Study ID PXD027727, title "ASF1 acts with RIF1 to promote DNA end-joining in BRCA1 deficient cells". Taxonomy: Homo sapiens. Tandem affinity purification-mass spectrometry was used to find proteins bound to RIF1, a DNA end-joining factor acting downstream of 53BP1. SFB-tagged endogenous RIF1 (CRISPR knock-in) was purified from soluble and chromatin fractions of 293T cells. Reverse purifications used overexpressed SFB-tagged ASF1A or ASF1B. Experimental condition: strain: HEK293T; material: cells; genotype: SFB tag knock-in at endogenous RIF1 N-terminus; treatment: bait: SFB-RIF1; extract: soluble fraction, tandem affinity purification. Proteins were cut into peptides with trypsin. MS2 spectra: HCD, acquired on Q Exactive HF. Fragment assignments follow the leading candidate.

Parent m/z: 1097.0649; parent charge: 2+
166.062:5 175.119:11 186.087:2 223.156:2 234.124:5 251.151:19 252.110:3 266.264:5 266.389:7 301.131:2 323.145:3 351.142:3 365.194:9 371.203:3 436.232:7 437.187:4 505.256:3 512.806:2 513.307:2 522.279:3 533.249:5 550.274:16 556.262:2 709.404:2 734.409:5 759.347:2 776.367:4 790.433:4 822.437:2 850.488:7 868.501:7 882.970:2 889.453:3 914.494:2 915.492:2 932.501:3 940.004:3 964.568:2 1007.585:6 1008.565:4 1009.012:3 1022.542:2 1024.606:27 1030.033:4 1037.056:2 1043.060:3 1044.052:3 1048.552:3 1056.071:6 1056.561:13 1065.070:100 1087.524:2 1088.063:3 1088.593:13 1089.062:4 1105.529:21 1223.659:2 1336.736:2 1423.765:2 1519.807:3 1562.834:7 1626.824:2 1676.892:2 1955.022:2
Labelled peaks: 175.119 is y1 | 223.156 is a2 | 251.151 is b2 | 323.145 is int. HNA | 365.194 is b3 | 436.232 is b4 | 437.187 is int. HNAN | 522.279 is a5 | 533.249 is b5-NH3 | 550.274 is b5 | 556.262 is int. PELTD | 759.347 is b7-NH3 | 776.367 is b7 | 790.433 is y6 | 822.437 is y14²⁺ | 889.453 is b8 | 1024.606 is y9-CH4SO | 1065.070 is precursor-CH4SO²⁺ | 1087.524 is b10-H2O | 1088.063 is precursor-H2O²⁺ | 1088.593 is y9 | 1105.529 is b10 | 1626.824 is y14-NH3 | 1955.022 is b18-CH4SO
Putative peptide: IHNANPELTDGQIQAM[Oxidation]LRR, 99%
Mods: oxidation on M16; Precursor mass error: +1.5 ppm; Bonds covered: 9 of 18; Protein: Acetyl-CoA carboxylase 1 (ACACA, Q13085); Residues: 2232-2250; Precursor neutral mass: 2192.115 Da; Order not shown by the fragments: I1-H2, P6-E7, T9-D10, G11-I13, Q14-R18